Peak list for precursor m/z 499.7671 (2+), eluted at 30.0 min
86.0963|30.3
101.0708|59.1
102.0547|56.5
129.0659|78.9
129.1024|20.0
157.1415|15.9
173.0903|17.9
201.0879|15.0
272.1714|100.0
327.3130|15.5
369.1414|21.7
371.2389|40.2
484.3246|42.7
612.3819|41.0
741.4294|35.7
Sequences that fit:
- GAEEQLVPR | 99%
Modified residues: none | Elemental formula: C42H71N13O15 | Monoisotopic mass: 997.5193 Da | Matched intensity: 91% | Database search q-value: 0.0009 | Protein's organism: Bos taurus
Peak assignments:
- y2, 272.1714
- b2, 129.0659
- a2, 101.0708
- E immonium, 102.0547
- y4, 484.3246
- y5, 612.3819
- y3, 371.2389
- y6, 741.4294
- L/I immonium, 86.0963
- b4-H2O, 369.1414
- internal AE-CO, 173.0903
- internal AE, 201.0879

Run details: The sample: material: bovine serum albumin protein. Protease used: trypsin. Frag. method: HCD.